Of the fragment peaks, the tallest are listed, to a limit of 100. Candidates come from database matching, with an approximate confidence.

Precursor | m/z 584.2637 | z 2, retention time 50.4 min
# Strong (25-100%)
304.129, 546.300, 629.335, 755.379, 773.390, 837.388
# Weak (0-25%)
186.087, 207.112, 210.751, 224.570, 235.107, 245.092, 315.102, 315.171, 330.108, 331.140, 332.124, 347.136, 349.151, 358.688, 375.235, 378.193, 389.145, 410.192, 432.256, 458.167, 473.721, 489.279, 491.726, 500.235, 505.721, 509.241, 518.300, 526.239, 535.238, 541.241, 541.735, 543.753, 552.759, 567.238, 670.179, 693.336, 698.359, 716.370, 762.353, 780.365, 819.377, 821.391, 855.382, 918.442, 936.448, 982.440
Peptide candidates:
  NAYGS[-18.0106]M[+15.9949]GGGSLR	0.85
  something unlisted	0.15
Mods: dehydration on S5 and oxidation on M6; Molecular formula: C47H74N16O17S; Backbone bonds with an ion: 8 of 11; From protein: Bacteriochlorophyll c-binding protein (csmA, P0A314)
Peak annotations: 186.087 = b2, 207.112 = int. AY-CO, 235.107 = int. AY, 331.140 = b3-H2O, 332.124 = b3-NH3, 349.151 = b3, 375.235 = y3, 378.193 = y9-CH4SO²⁺, 389.145 = b4-NH3, 410.192 = y9²⁺, 432.256 = y4, 458.167 = b5-NH3, 489.279 = y5, 491.726 = y10²⁺, 546.300 = y6, 629.335 = y7-CH4SO, 693.336 = y7, 698.359 = y8-CH4SO, 755.379 = y9-CH4SO, 762.353 = y8, 819.377 = y9, 918.442 = y10-CH4SO, 982.440 = y10

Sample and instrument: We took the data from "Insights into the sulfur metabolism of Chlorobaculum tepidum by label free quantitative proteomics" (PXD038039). The origin of the sample is Chlorobaculum tepidum TLS. Recorded for this sample: material: whole cell lysate; time: 40 hours post incubation. The peptides come from proteins digested with trypsin. Fragmentation type: HCD.